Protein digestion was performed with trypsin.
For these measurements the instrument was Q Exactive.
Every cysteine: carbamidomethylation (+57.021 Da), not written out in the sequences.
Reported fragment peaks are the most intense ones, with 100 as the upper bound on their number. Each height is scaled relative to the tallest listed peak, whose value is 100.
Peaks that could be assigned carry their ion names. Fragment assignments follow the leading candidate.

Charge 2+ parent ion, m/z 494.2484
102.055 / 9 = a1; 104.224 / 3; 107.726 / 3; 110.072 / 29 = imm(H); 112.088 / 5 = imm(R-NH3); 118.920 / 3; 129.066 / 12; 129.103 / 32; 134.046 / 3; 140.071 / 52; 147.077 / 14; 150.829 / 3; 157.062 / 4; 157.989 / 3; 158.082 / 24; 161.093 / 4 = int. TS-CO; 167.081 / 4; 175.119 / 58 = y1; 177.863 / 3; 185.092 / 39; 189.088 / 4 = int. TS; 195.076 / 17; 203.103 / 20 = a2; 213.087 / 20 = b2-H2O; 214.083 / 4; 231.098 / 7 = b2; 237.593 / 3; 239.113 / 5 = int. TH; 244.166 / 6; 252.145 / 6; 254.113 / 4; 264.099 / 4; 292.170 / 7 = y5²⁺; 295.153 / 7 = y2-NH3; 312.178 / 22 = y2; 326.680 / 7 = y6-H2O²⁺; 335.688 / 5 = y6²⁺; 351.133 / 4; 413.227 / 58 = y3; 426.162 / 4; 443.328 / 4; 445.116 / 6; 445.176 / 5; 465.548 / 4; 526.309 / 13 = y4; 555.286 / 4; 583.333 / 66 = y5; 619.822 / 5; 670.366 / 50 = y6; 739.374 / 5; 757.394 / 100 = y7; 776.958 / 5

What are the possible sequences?
ETSSGLTHR
Estimated probability: 99%

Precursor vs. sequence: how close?
Compared with the calculated m/z (494.2463), the error amounts to +4.2 ppm.

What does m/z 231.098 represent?
m/z 231.098 is labelled b2, which refers to the first 2 residues (ET), charge 1+.